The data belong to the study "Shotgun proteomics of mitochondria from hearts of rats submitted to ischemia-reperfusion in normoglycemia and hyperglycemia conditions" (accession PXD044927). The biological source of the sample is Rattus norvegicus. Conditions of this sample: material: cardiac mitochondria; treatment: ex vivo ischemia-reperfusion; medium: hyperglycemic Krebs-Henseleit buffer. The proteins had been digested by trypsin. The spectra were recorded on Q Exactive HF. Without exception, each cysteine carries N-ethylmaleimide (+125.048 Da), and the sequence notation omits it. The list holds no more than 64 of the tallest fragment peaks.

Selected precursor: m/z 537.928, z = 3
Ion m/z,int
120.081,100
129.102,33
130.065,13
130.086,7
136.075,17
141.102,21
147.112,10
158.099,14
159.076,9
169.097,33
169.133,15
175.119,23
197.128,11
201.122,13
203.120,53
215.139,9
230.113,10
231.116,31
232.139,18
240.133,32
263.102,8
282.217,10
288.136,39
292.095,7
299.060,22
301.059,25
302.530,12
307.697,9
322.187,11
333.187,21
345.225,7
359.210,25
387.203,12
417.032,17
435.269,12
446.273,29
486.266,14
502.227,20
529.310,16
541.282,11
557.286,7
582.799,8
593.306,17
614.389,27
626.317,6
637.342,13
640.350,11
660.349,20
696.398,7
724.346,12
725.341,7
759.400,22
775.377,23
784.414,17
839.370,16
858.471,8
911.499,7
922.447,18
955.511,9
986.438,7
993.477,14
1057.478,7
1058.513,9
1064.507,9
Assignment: MVGVPAAFDMM(+15.99)LTGR, 0.95
Molecular formula: C69H114N18O20S3; Monoisotopic mass: 1610.7619 Da; Backbone bonds with an ion: 12 of 14; Taxon: Rattus norvegicus; Precursor neutral mass: 1610.762 Da
Identified fragments: 175.119 (y1) | 232.139 (y2) | 333.187 (y3) | 446.273 (y4) | 593.306 (y5) | 724.346 (y6) | 839.370 (y7) | 986.438 (y8) | 1057.478 (y9) | 231.116 (b2) | 288.136 (b3) | 387.203 (b4) | 529.310 (y5-CH4SO) | 660.349 (y6-CH4SO) | 775.377 (y7-CH4SO) | 922.447 (y8-CH4SO) | 993.477 (y9-CH4SO) | 203.120 (a2) | 359.210 (a4) | 240.133 (internal-PAA) | 502.227 (internal-PAAFD) | 120.081 (immonium F)
Further peaks fit a co-eluting peptide: TGAIVDVPVGDELLGR, 3+, precursor 537.63. Ions: 159.076 (b2) | 230.113 (b3) | 345.225 (y3) | 759.400 (y7) | 858.471 (y8)